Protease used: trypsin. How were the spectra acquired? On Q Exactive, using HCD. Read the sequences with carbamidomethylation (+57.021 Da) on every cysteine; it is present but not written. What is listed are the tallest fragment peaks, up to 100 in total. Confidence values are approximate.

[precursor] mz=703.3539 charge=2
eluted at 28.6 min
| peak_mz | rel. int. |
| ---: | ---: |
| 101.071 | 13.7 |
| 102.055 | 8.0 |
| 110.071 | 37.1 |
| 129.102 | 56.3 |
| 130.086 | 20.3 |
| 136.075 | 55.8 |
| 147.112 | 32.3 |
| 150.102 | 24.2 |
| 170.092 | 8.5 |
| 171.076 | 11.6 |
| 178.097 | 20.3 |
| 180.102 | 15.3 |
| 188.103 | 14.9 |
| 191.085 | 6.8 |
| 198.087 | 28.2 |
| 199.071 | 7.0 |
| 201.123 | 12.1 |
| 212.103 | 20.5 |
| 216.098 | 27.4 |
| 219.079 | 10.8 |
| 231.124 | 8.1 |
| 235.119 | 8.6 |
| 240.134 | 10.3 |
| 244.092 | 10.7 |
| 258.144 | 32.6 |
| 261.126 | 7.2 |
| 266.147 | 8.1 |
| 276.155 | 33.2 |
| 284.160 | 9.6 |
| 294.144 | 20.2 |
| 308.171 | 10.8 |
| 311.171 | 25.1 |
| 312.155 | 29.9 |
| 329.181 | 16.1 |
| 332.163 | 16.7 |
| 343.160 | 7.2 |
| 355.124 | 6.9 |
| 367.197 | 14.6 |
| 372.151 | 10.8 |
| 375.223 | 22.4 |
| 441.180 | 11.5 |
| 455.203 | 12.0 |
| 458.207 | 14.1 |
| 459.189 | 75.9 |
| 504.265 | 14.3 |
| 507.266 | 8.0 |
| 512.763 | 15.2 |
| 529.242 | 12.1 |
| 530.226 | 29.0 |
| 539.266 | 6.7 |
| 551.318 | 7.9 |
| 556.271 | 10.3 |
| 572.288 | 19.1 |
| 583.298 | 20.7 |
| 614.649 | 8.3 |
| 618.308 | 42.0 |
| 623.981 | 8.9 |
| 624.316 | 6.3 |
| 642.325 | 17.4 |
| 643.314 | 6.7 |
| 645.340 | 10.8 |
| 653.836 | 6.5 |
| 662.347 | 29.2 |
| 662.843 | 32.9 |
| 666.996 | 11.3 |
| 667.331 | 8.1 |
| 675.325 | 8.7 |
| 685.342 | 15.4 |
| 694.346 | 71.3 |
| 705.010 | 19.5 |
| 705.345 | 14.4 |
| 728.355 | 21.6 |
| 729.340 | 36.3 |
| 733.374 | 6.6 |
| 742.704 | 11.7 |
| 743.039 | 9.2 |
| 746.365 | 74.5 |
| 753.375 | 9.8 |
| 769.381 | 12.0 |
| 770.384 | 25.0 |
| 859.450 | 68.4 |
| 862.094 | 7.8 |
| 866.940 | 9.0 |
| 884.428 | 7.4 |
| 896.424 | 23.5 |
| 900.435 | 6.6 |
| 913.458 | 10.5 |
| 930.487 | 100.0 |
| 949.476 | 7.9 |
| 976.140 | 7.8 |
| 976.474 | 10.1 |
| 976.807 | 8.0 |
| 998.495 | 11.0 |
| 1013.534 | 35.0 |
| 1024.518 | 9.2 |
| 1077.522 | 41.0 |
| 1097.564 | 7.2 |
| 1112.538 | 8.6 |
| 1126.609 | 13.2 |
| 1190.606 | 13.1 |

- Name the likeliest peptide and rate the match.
    QSIM(ox)AIQNEVEK (very high)

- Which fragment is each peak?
  930.487 [y8], 459.189 [b4-NH3], 746.365 [y6], 694.346 [precursor-H2O²⁺], 859.450 [y7], 129.102 [y1-H2O], 618.308 [y5], 1077.522 [y9], 729.340 [y6-NH3], 276.155 [y2], 258.144 [y2-H2O], 147.112 [y1], 312.155 [b3-NH3], 530.226 [b5-NH3], 198.087 [b2-H2O], 216.098 [b2], 311.171 [b3-H2O], 770.384 [b7-H2O], 375.223 [y3], 728.355 [y6-H2O], 130.086 [y1-NH3], 642.325 [b6-H2O], 332.163 [int. IM(ox)A], 329.181 [b3], 188.103 [a2], 504.265 [y4], 458.207 [b4-H2O], 101.071 [a1], 1126.609 [y10-CH4SO], 1190.606 [y10], 201.123 [int. SI], 529.242 [b5-H2O], 372.151 [int. QNE], 219.079 [int. M(ox)A], 244.092 [int. NE], 913.458 [y8-NH3], 1112.538 [b10-H2O], 102.055 [E immonium], 507.266 [y9-CH4SO²⁺], 884.428 [b8-H2O], 343.160 [int. NEV], 261.126 [int. IM(ox)], 199.071 [b2-NH3], 191.085 [int. M(ox)A-CO], 643.314 [b6-NH3], 539.266 [y9²⁺]

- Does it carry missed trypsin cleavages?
  No missed cleavages.

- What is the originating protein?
  Alpha-actinin-2 (ACTN2, P35609), residues 573 to 584.

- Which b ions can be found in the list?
  b2 and b3.

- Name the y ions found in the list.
  y1, y2, y3, y4, y5, y6, y7, y8, y9 and y10.